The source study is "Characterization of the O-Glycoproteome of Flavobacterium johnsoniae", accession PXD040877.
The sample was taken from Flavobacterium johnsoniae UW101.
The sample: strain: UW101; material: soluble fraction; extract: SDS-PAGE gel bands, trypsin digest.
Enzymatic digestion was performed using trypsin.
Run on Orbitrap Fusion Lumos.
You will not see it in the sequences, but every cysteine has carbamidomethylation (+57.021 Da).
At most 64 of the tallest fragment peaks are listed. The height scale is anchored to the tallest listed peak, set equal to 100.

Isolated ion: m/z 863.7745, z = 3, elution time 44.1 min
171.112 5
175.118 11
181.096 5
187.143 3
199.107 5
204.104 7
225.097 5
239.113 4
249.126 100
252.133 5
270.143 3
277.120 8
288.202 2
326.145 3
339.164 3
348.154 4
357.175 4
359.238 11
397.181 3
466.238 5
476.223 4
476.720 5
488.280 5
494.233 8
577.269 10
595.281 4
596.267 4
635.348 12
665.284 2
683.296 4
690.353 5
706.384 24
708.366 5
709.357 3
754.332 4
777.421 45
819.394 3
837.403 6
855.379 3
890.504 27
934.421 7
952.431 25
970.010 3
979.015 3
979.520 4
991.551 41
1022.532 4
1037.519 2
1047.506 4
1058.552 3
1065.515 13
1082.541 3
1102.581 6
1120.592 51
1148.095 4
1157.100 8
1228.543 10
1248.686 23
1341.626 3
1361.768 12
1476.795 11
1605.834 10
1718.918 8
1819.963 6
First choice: M[Dioxidation]IPTASHTLEDIKETLAAFEAIR
Probability correct: 0.85
Not ruled out: none of these, 0.15
Mods: dioxidation on M1
Formula: C113H185N29O38S
Monoisotopic mass: 2588.3156 Da
Share of listed intensity explained: 79%
Protein match: 8-amino-7-oxononanoate synthase (Fjoh_2419, A5FH75)
Location: 377-399
Precursor neutral mass: 2588.302 Da
Residues whose order the peaks leave open: M1-I2, P3-A5
Fragment assignments: int. PT-CO at 171.11, y1 at 175.12, int. PT-H2O at 181.10, int. PT at 199.11, int. SH at 225.10, int. HT at 239.11, a2 at 249.13, int. PTA-H2O at 252.13, int. PTA at 270.14, b2 at 277.12, y2 at 288.20, int. SHT at 326.15, int. AFE at 348.15, int. PTAS at 357.18, y3 at 359.24, int. TASH at 397.18, y4 at 488.28, int. PTASH at 494.23, int. PTASHT at 595.28, y5 at 635.35, y6 at 706.38, y7 at 777.42, y8 at 890.50, y17-H2O++ at 970.01, y17++ at 979.02, y17++ isotope at 979.52, y9 at 991.55, y18++ at 1022.53, y10-H2O at 1102.58, y10 at 1120.59, y21-H2O++ at 1148.10, y21++ at 1157.10, b11 at 1228.54, y11 at 1248.69, b12 at 1341.63, y12 at 1361.77, y13 at 1476.80, y14 at 1605.83, y15 at 1718.92, y16 at 1819.96